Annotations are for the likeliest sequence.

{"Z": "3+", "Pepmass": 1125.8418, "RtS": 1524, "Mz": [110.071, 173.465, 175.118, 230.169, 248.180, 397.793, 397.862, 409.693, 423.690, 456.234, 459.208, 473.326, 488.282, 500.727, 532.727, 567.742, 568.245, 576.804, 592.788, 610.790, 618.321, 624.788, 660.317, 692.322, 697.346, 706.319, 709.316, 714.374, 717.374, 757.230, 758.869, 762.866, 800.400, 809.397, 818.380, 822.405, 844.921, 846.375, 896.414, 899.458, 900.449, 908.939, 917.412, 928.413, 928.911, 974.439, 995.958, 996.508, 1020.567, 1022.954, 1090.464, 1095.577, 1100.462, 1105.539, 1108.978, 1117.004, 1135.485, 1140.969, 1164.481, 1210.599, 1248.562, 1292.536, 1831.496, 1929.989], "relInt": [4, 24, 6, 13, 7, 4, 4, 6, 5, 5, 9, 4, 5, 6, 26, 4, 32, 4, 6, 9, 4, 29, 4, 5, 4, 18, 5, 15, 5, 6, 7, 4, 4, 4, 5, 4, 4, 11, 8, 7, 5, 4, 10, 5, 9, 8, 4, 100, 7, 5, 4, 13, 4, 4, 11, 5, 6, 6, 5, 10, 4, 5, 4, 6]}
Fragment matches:
y1 +R: 175.12
y4 +AIE: 488.28
y6 +PE: 714.37
y9 +GGA: 899.46
y10 +P: 996.51
y11 +V: 1095.58
y12 +D: 1210.60
b4: 709.32
b5 +H: 846.38
b5++: 423.69
b6 +A: 917.41
b6++: 459.21
b7++ +M[Oxidation]: 532.73
b8 +A: 1135.49
b8++: 568.25
b9 +L: 1248.56
b9++: 624.79
b10++ +Y: 706.32
b11++ +L: 762.87
b14++ +TDD: 928.41
b17++ +YM[Oxidation]D: 1140.97
y6-NH3: 697.35
y18-NH3++: 974.44
a5: 818.38
immonium H: 110.07
cleaved tag: 230.17
b14++ 13C: 928.91
Ranked matches:
1. [TMT6plex]-DFC[Carbamidomethyl]GHAM[Oxidation]ALYLTDDYM[Oxidation]DVPGGAPEAIER (confidence 0.99)
Mods: a TMT 6/10/11-plex tag on the N-terminus, carbamidomethylation on C3, oxidation on M7 and oxidation on M16 | Formula: C143[13C]4H220N35[15N]O49S3 | Bond coverage: 16 of 27 | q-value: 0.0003 | Protein match: Rab GDP dissociation inhibitor (CTHT_0029670, G0S8F2) | Protein positions: 193-220 | Organism: Chaetomium thermophilum | Observed mass: 3374.504 Da | Residues whose order the peaks leave open: D1-G4, T12-D14, Y15-M16, G20-A22, P23-E24, A25-E27

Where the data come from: Species: Thermochaetoides thermophila. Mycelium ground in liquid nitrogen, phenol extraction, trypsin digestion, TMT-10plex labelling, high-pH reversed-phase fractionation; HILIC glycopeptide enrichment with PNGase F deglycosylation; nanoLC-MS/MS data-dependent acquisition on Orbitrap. The sample: strain: CGMCC 3.17990; material: mycelium; medium: CCM medium; time: 3 days growth; temperature: 30, 50 and 55 °C mixed in one TMT set; fraction: 8. The proteins were cleaved with trypsin. Tandem mass spectra were obtained on Q Exactive Plus by means of HCD fragmentation.